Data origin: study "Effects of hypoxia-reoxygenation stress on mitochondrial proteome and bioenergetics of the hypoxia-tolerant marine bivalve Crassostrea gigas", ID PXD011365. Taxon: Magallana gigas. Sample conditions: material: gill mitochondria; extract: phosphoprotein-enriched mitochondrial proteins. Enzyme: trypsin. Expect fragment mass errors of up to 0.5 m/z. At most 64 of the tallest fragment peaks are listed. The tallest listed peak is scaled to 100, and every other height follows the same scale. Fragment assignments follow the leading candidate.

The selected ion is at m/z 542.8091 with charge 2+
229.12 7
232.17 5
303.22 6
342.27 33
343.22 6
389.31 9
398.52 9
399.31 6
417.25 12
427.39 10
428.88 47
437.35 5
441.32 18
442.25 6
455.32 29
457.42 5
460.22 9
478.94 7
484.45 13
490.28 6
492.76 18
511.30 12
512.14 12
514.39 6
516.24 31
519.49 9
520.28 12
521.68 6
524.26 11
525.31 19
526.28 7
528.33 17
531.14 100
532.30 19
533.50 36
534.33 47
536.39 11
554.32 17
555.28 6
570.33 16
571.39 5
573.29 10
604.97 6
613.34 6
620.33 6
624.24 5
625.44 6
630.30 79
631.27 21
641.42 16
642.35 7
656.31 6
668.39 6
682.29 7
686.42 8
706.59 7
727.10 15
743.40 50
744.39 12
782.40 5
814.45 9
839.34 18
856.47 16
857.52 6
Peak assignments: 232.17 [y(2)] | 303.22 [y(3)] | 417.25 [y(4)] | 531.14 [y(5)] | 630.30 [y(6)] | 743.40 [y(7)] | 856.47 [y(8)] | 428.88 [y(8)²⁺] | 229.12 [b(2)] | 342.27 [b(3)] | 455.32 [b(4)] | 554.32 [b(5)] | 668.39 [b(6)] | 782.40 [b(7)] | 613.34 [y(6)-NH3] | 437.35 [b(4)-H2O] | 536.39 [b(5)-H2O] | 533.50 [prec-H2O²⁺] | 532.30 [y(5) isotope] | 555.28 [b(5) isotope] | 631.27 [y(6) isotope] | 744.39 [y(7) isotope] | 857.52 [y(8) isotope]
Top hit: IDILVNNAGR
Confidence: secure
Modifications: none; Precursor mass error: -0.0 ppm; Bonds covered: 7 of 9; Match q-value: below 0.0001; Observed mass: 1083.604 Da; Residues whose order the peaks leave open: I1-D2, G9-R10